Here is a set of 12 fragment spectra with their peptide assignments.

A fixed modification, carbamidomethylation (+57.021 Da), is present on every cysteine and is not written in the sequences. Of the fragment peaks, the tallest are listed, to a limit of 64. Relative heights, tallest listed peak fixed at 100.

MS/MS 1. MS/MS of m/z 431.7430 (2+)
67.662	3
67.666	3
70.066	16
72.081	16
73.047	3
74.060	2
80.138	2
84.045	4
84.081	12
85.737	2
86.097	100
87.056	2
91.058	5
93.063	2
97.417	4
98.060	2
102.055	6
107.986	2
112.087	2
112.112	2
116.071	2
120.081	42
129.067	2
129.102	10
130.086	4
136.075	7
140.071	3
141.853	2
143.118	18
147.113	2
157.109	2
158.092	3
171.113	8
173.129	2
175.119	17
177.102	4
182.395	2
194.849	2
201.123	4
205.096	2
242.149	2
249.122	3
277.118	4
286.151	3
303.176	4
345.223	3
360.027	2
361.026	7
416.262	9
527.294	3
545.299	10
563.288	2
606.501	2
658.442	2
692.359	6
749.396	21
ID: LGFELQR (0.98)
Formula: C39H63N11O11
Calculated mass: 861.4709 Da
Mass error: +0.7 ppm
Residues the ladder does not order: none
Annotated peaks:
- y(1), 175.12
- y(2), 303.18
- y(3), 416.26
- y(4), 545.30
- y(5), 692.36
- y(6), 749.40
- b(2), 171.11
- y(1)-H2O, 157.11
- y(1)-NH3, 158.09
- y(2)-NH3, 286.15
- y(4)-H2O, 527.29
- a(2), 143.12
- internal GF-CO, 177.10
- internal GF, 205.10
- internal LQ, 242.15
- internal FE-CO, 249.12
- internal FE, 277.12
- imm. E-H2O, 84.05
- imm. L/I, 86.10
- imm. E, 102.06
- imm. R-NH3, 112.09
- imm. F, 120.08

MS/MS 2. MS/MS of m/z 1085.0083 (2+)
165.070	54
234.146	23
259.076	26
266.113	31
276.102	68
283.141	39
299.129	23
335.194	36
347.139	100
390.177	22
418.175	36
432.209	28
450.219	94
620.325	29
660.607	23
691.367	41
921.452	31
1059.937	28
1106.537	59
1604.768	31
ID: M(+15.99)QAAFEQLQGQTEAAVDTSK (0.99)
Formula: C90H145N25O35S
Calculated mass: 2168.0056 Da
Mass error: -1.6 ppm
Residues the ladder does not order: M1-Q2, E6-Q9, G10-Q11, T12-E13, A15-V16, S19-K20
Annotated peaks:
- y(2), 234.15
- y(3), 335.19
- y(4), 450.22
- y(6), 620.33
- y(7), 691.37
- y(9), 921.45
- y(11), 1106.54
- y(15), 1604.77
- b(2), 276.10
- b(3), 347.14
- b(4), 418.18
- y(4)-H2O, 432.21
- b(2)-NH3, 259.08
- b(3)-CH4SO, 283.14

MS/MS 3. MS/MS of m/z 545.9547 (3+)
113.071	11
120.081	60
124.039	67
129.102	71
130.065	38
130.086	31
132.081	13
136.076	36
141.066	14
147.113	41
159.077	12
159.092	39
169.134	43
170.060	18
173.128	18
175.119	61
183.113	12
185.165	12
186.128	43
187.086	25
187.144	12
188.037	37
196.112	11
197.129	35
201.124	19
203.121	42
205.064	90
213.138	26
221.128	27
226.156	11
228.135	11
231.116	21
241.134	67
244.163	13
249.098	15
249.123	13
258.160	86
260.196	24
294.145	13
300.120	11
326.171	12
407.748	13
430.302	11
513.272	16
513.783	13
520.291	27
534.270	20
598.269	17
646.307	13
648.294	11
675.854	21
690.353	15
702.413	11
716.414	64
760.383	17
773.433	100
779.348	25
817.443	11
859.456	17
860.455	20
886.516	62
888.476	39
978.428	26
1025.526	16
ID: WVPVEHADSNAGLLK (0.99)
Formula: C74H114N20O22
Calculated mass: 1634.8417 Da
Mass error: +0.4 ppm
Residues the ladder does not order: W1-V2, P3-E5, S9-A11
Annotated peaks:
- y(1), 147.11
- y(2), 260.20
- y(3)^2, 187.14
- y(4), 430.30
- y(7), 702.41
- y(8), 817.44
- y(9), 888.48
- y(10), 1025.53
- y(10)^2, 513.27
- y(13)^2, 675.85
- y(1)-H2O, 129.10
- y(1)-NH3, 130.09
- a(2), 258.16
- imm. W, 159.09

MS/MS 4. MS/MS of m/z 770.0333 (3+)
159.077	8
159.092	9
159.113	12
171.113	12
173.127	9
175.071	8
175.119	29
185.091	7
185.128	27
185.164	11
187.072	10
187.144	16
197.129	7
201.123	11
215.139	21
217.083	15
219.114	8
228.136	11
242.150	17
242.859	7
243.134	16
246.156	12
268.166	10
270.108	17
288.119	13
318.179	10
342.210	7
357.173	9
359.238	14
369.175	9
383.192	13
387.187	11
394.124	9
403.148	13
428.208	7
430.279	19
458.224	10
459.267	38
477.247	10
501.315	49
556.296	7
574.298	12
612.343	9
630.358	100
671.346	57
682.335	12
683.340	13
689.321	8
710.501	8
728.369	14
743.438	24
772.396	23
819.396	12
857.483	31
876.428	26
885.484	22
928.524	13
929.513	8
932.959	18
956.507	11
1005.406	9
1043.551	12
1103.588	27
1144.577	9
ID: ALTDGIEYDDATDANIEAALAR (0.99)
Formula: C97H154N26O39
Calculated mass: 2307.0866 Da
Mass error: -3.7 ppm
Residues the ladder does not order: A1-L2, T3-G5, I6-A11
Annotated peaks:
- y(1), 175.12
- y(2), 246.16
- y(3), 359.24
- y(4), 430.28
- y(5), 501.32
- y(6), 630.36
- y(7), 743.44
- y(8), 857.48
- y(9), 928.52
- y(10), 1043.55
- y(11), 1144.58
- b(2), 185.13
- b(5), 458.22
- y(3)-NH3, 342.21
- y(6)-H2O, 612.34
- b(3)-H2O, 268.17
- b(4)-H2O, 383.19
- b(7)-H2O, 682.34
- internal DAT-H2O, 270.11
- internal DAT, 288.12
- internal LTDG, 387.19
- internal YDD, 394.12
- internal DDAT, 403.15

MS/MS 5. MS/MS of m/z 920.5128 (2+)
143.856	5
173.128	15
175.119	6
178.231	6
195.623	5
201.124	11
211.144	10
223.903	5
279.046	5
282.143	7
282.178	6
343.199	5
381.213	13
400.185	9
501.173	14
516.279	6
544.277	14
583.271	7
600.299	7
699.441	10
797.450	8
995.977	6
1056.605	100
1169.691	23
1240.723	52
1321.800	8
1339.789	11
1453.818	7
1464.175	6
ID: TVADNVALPLTLAGELSR (0.90)
Formula: C80H138N22O27
Calculated mass: 1839.0102 Da
Mass error: +0.5 ppm
Residues the ladder does not order: T1-V2, A3-N5, P9-S17
Annotated peaks:
- y(1), 175.12
- y(10), 1056.61
- y(11), 1169.69
- y(12), 1240.72
- y(13), 1339.79
- b(2), 201.12
- b(6), 600.30
- y(5)-NH3, 544.28
- b(6)-NH3, 583.27
- a(2), 173.13
- internal LP, 211.14
- internal TLAG, 343.20
- internal VADN, 400.19

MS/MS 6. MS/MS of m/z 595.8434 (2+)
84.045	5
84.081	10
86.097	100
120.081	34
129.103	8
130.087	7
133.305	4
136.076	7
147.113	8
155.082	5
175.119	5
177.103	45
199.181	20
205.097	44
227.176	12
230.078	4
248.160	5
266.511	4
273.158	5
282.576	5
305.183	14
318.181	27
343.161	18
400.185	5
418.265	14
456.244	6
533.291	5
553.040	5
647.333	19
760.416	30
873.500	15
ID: GFLLLNDLGTK (0.99)
Formula: C55H91N13O16
Calculated mass: 1189.6707 Da
Mass error: +1.3 ppm
Residues the ladder does not order: G1-F2
Annotated peaks:
- y(1), 147.11
- y(2), 248.16
- y(3), 305.18
- y(4), 418.27
- y(5), 533.29
- y(6), 647.33
- y(7), 760.42
- y(8), 873.50
- b(2), 205.10
- b(3), 318.18
- y(1)-H2O, 129.10
- y(1)-NH3, 130.09
- a(2), 177.10
- internal LL-CO, 199.18
- internal LL, 227.18
- internal ND, 230.08
- internal LND, 343.16
- internal LLND, 456.24
- imm. K-NH3, 84.08
- imm. L/I, 86.10
- imm. F, 120.08

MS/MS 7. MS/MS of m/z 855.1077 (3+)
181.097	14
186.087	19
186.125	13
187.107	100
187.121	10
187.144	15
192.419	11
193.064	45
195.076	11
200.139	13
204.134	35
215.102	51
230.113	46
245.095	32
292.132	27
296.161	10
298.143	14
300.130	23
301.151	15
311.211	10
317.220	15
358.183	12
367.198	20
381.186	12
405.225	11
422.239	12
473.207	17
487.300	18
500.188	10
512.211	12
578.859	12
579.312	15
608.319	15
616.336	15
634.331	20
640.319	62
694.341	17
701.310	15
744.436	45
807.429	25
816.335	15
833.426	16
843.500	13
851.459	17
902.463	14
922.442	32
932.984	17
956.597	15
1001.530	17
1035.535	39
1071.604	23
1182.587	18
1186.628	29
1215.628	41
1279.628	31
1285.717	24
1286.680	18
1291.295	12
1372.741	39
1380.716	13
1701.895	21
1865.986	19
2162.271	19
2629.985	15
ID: TQANNAVYTDLSVDDLVKEALQR (0.99)
Formula: C109H179N31O40
Calculated mass: 2562.2926 Da
Mass error: +3.4 ppm
Residues the ladder does not order: T1-Q2, N4-V7, T9-L11, A20-R23
Annotated peaks:
- y(4), 487.30
- y(5), 616.34
- y(6), 744.44
- y(7), 843.50
- y(8), 956.60
- y(9), 1071.60
- y(10), 1186.63
- y(11), 1285.72
- y(12), 1372.74
- y(15), 1701.90
- y(15)^2, 851.46
- y(16)^2, 932.98
- b(2), 230.11
- b(3), 301.15
- b(5)-NH3, 512.21
- internal ANN, 300.13

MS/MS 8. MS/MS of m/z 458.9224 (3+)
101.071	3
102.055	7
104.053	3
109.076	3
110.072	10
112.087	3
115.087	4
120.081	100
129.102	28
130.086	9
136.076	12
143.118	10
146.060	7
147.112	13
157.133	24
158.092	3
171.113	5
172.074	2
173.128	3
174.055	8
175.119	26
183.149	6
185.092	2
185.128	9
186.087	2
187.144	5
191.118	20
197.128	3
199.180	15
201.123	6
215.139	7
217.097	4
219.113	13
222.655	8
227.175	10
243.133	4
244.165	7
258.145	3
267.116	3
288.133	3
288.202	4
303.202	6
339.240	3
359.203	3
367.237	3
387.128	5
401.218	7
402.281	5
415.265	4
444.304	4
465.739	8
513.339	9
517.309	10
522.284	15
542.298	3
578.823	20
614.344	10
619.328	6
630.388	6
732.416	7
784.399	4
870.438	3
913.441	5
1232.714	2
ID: FALIENQDRIR (0.99)
Formula: C60H99N19O18
Calculated mass: 1373.7415 Da
Mass error: +2.8 ppm
Residues the ladder does not order: N6-D8
Annotated peaks:
- y(1), 175.12
- y(2), 288.20
- y(3), 444.30
- y(3)^2, 222.66
- y(6)^2, 401.22
- y(7)^2, 465.74
- y(8)^2, 522.28
- y(9)^2, 578.82
- y(10)^2, 614.34
- b(2), 219.11
- y(1)-NH3, 158.09
- y(4)-NH3, 542.30
- y(6)-NH3, 784.40
- b(8)-H2O, 913.44
- a(2), 191.12
- internal AL-CO, 157.13
- internal AL, 185.13
- internal LI-CO, 199.18
- internal IE-CO, 215.14
- internal LI, 227.18
- internal IE, 243.13
- imm. Q, 101.07
- imm. E, 102.06
- imm. R-NH3, 112.09
- imm. F, 120.08

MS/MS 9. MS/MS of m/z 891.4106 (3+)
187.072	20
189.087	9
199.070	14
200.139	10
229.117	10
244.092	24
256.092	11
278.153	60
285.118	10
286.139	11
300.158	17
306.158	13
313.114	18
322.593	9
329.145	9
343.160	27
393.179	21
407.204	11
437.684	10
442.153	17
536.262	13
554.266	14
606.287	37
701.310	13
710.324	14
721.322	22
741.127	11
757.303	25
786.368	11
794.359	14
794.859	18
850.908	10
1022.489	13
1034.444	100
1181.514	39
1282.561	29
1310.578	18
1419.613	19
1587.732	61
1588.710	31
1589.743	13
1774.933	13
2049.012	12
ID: GIESGGEVENLPAHTFPTDDGGVDMK (0.90)
Formula: C113H174N30O43S
Calculated mass: 2671.2072 Da
Mass error: +1.0 ppm
Residues the ladder does not order: G1-E3, S4-N10, P12-A13, P17-D19, G21-V23, M25-K26
Annotated peaks:
- y(2), 278.15
- y(3), 393.18
- y(6), 606.29
- y(7), 721.32
- y(10), 1034.44
- y(11), 1181.51
- y(12), 1282.56
- y(13), 1419.61
- y(13)^2, 710.32
- y(15), 1587.73
- y(15)^2, 794.36
- y(16)^2, 850.91
- b(3), 300.16
- y(13)-H2O^2, 701.31
- internal GE, 187.07
- internal EV, 229.12
- internal EN, 244.09
- internal GEV, 286.14
- internal PAH, 306.16
- internal DGGV, 329.15
- internal VEN, 343.16
- internal PAHT, 407.20
- y(15)^2 M+1, 794.86

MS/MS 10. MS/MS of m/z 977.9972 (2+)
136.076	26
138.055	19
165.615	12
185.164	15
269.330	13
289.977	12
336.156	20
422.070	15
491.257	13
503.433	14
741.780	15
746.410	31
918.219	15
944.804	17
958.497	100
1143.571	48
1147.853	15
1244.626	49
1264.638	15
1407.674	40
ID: LVTAYYTGQPDAAISTQR (0.90)
Formula: C86H135N23O29
Calculated mass: 1953.9796 Da
Mass error: +0.1 ppm
Residues the ladder does not order: L1-Y5, G8-Q9, P10-D11, A12-I14, S15-R18
Annotated peaks:
- y(4), 491.26
- y(7), 746.41
- y(9), 958.50
- y(11), 1143.57
- y(12), 1244.63
- y(13), 1407.67
- a(2), 185.16
- internal TAY, 336.16
- imm. Y, 136.08

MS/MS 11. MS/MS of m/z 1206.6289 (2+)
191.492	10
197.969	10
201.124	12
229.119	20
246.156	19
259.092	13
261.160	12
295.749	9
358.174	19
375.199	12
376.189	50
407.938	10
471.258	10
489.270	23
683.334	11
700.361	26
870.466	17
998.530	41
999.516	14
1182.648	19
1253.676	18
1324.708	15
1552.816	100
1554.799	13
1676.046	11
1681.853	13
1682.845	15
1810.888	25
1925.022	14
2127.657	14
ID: EVFLIEEPMAAAIGAGLPVEEAR (0.99)
Formula: C108H174N26O34S
Calculated mass: 2411.2406 Da
Mass error: +1.1 ppm
Residues the ladder does not order: E1-V2, P8-M9, A12-I13, G14-A15, G16-L17, P18-E20, A22-R23
Annotated peaks:
- y(2), 246.16
- y(3), 375.20
- y(6), 700.36
- y(8), 870.47
- y(10), 998.53
- y(12), 1182.65
- y(13), 1253.68
- y(14), 1324.71
- y(16), 1552.82
- y(17), 1681.85
- y(18), 1810.89
- b(2), 229.12
- b(3), 376.19
- b(4), 489.27
- y(6)-NH3, 683.33
- b(3)-H2O, 358.17
- b(4)-H2O, 471.26
- a(2), 201.12
- internal EE, 259.09
- internal FL, 261.16
- y(17) M+1, 1682.85

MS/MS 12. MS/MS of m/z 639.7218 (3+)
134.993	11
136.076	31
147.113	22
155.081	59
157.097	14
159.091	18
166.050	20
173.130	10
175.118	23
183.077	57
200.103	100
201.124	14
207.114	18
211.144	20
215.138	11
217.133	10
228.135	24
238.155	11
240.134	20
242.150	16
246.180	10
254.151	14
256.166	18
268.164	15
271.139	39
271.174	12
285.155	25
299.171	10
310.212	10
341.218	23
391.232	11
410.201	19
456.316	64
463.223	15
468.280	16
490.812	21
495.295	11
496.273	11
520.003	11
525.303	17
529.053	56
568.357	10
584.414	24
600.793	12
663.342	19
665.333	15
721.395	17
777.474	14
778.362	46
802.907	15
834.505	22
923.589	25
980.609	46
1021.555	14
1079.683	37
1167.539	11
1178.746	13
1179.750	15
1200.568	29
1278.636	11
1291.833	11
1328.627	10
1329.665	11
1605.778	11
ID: AQAAGVQLVVGPLEKPLVK (0.99)
Formula: C88H153N23O24
Calculated mass: 1916.1459 Da
Mass error: -1.2 ppm
Residues the ladder does not order: A1-Q2, A4-Q7, P12-E14, P16-L17
Annotated peaks:
- y(1), 147.11
- y(2), 246.18
- y(4), 456.32
- y(5), 584.41
- y(8), 923.59
- y(9), 980.61
- y(9)^2, 490.81
- y(10), 1079.68
- y(11), 1178.75
- y(12), 1291.83
- b(2), 200.10
- b(3), 271.14
- b(2)-NH3, 183.08
- b(8)-H2O, 721.40
- internal AGV, 228.14
- internal VGP, 254.15
- internal VVG, 256.17
- internal GPL, 268.16
- internal GVQ, 285.16
- internal AAGV, 299.17
- internal PLV, 310.21
- internal VQL, 341.22
- internal PLEK, 468.28
- y(11) M+1, 1179.75

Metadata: Proteolysis: trypsin. Note that the data were acquired on Q Exactive with HCD fragmentation.